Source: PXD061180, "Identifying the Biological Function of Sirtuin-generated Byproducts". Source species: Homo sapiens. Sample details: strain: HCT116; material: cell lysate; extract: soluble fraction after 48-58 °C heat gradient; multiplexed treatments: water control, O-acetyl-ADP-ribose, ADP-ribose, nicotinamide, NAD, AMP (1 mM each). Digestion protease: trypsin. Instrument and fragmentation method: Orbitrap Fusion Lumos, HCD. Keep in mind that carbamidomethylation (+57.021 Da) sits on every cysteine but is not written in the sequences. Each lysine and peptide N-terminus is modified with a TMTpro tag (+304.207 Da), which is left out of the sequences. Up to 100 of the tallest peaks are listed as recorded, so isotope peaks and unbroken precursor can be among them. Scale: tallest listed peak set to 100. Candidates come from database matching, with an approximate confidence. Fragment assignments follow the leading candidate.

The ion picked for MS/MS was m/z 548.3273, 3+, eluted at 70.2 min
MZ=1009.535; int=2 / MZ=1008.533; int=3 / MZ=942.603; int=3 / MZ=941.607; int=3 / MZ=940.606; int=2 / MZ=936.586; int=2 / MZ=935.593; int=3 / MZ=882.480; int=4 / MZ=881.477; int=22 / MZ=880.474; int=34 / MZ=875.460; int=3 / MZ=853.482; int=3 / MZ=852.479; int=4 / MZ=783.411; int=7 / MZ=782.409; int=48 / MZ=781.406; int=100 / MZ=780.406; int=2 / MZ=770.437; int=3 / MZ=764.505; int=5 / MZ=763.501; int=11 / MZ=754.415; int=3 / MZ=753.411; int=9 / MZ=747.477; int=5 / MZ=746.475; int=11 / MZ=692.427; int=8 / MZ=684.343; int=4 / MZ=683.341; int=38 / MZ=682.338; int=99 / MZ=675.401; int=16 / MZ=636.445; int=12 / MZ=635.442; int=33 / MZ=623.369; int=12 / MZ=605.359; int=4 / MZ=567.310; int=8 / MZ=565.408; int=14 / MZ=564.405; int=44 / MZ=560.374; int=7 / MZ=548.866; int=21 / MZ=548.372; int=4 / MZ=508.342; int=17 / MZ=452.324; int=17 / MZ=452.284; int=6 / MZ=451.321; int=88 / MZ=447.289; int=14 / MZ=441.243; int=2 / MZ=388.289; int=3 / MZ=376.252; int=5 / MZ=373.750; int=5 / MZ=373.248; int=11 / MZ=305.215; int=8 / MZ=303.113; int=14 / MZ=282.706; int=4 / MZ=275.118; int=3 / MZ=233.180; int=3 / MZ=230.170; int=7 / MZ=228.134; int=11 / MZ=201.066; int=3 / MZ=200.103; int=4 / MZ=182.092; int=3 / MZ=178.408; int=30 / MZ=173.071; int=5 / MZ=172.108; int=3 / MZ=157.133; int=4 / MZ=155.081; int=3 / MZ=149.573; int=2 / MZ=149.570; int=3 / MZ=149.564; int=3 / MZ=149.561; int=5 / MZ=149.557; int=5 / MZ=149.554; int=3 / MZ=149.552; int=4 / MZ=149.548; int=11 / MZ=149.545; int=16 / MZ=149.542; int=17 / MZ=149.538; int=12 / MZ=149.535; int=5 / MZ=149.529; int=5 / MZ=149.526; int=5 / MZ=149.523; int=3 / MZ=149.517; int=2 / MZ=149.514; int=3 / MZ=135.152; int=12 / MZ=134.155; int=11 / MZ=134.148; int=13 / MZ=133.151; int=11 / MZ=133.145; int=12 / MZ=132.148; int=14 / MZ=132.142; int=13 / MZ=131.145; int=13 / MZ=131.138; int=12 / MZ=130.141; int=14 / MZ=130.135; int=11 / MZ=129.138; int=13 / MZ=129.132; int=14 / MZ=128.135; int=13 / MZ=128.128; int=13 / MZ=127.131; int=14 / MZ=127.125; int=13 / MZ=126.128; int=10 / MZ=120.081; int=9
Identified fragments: [(451.321, "y1"), (564.405, "y2"), (282.706, "y2++"), (635.442, "y3"), (763.501, "y4"), (452.284, "b1"), (567.310, "b2"), (682.338, "b3"), (781.406, "b4"), (880.474, "b5"), (1008.533, "b6"), (746.475, "y4-NH3"), (753.411, "a4"), (852.479, "a5"), (172.108, "QA-CO internal"), (200.103, "QA internal"), (228.134, "VQ internal"), (120.081, "immonium F"), (305.215, "whole tag"), (126.128, "tag reporter"), (127.125, "tag reporter"), (127.131, "tag reporter"), (128.128, "tag reporter"), (128.135, "tag reporter"), (129.132, "tag reporter"), (129.138, "tag reporter"), (130.135, "tag reporter"), (130.141, "tag reporter"), (131.138, "tag reporter"), (131.145, "tag reporter"), (132.142, "tag reporter"), (132.148, "tag reporter"), (133.145, "tag reporter"), (133.151, "tag reporter"), (134.148, "tag reporter"), (134.155, "tag reporter"), (135.152, "tag reporter"), (452.324, "y1 iso1"), (565.408, "y2 iso1"), (636.445, "y3 iso1"), (683.341, "b3 iso1"), (684.343, "b3 iso2"), (747.477, "y4-NH3 iso1"), (754.415, "a4 iso1"), (764.505, "y4 iso1"), (782.409, "b4 iso1"), (783.411, "b4 iso2"), (853.482, "a5 iso1"), (881.477, "b5 iso1"), (882.480, "b5 iso2"), (1009.535, "b6 iso1")]
Possible identities:
  FDDVVQAIK (confidence 99%)
PTMs: only the fixed ones
Molecular formula: C63[13C]14H125N13[15N]4O21
Calculated mass: 1641.9587 Da
Mass error: +0.8 ppm
From protein: 1-phosphatidylinositol 4,5-bisphosphate phosphodiesterase gamma-2 (PLCG2, P16885)
Taxon: Homo sapiens
Neutral mass: 1641.960 Da
Stretches of unproven order: none